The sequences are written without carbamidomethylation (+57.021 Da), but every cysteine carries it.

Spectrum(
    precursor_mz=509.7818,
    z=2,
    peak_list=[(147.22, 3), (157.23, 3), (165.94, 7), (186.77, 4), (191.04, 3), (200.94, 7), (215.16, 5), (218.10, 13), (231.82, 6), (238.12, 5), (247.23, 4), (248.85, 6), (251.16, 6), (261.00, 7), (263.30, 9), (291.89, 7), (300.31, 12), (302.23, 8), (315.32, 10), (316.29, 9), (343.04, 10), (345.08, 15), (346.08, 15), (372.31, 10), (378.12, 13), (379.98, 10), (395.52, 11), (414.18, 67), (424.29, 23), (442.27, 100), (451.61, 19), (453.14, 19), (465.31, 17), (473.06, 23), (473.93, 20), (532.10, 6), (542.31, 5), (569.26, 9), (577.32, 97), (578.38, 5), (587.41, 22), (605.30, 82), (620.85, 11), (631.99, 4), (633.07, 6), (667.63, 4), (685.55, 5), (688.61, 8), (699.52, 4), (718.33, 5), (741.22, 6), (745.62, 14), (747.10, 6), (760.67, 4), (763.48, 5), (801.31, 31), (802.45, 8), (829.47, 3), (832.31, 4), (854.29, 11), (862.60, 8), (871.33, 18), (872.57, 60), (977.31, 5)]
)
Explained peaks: 218.10 [y2], 414.18 [y4], 577.32 [y5], 763.48 [y7], 862.60 [y8], 157.23 [b1], 343.04 [b3], 442.27 [b4], 605.30 [b5], 801.31 [b7], 872.57 [b8], 238.12 [b2-H2O], 424.29 [b4-H2O], 587.41 [b5-H2O], 315.32 [a3], 578.38 [y5 isotope], 802.45 [b7 isotope]
Putative peptide: (+27.99)-KVSVYPVAQ
Confidence: very likely
Could also be: none in contention
Chemical formula: C47H75N11O14 | Calculated monoisotopic mass: 1017.5495 Da | Error: -0.4 ppm | Cleavages seen: 7 of 8 | Source protein: Large ribosomal subunit protein bL27 (rpmA, P05657) | Taxon: Bacillus subtilis | Observed mass: 1017.549 Da | Stretches of unproven order: P6-V7

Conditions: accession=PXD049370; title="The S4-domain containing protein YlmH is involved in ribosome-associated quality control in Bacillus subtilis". Biological source: Bacillus subtilis subsp. subtilis str. 168. Recorded for this sample: strain: 168; material: cells; medium: LB; extract: anti-FLAG affinity pull-down, in-gel tryptic digest. For digestion, trypsin was used. The instrument used was Q Exactive Plus. Fragments were measured at unit resolution, so match them within 0.5 m/z.